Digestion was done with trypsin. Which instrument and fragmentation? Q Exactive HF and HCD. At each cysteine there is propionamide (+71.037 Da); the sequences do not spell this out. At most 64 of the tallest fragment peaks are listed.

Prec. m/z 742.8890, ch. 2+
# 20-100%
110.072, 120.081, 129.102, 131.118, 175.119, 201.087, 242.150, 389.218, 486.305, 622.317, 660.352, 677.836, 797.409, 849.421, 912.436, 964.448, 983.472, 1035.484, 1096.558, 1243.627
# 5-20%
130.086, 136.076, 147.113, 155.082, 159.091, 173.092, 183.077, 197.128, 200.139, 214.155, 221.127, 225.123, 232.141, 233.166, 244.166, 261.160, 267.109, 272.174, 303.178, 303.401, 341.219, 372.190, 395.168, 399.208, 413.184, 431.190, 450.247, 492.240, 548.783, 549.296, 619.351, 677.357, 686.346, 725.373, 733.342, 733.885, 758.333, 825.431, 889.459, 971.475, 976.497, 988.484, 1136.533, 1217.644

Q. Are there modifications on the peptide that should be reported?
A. Nope.

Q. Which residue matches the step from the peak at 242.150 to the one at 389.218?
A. Measured gap 147.068 versus residue mass 147.068: a match to phenylalanine (F).

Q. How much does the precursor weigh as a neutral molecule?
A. Evaluating 2 × (m/z − 1.00728) gives 1483.763 Da.

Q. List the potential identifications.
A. LQFIADHCPTLR (99%)

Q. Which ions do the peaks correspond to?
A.
- 110.072: Imm-H
- 120.081: Imm-F
- 175.119: y1
- 214.155: a2
- 225.123: b2-NH3
- 233.166: int(FI-CO)
- 242.150: b2
- 261.160: int(FI)
- 372.190: b3-NH3
- 389.218: b3
- 399.208: y6++
- 486.305: y4
- 492.240: y8++
- 548.783: y9++
- 622.317: y10++
- 660.352: y5
- 677.836: y11-NH3++
- 686.346: y11++
- 733.885: precursor-H2O++
- 797.409: y6
- 825.431: b7
- 912.436: y7
- 983.472: y8
- 1096.558: y9
- 1243.627: y10

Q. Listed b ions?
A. b2, b3 and b7.

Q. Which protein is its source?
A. COP9 signalosome complex subunit 1 (GPS1, Q13098), residues 60 to 71.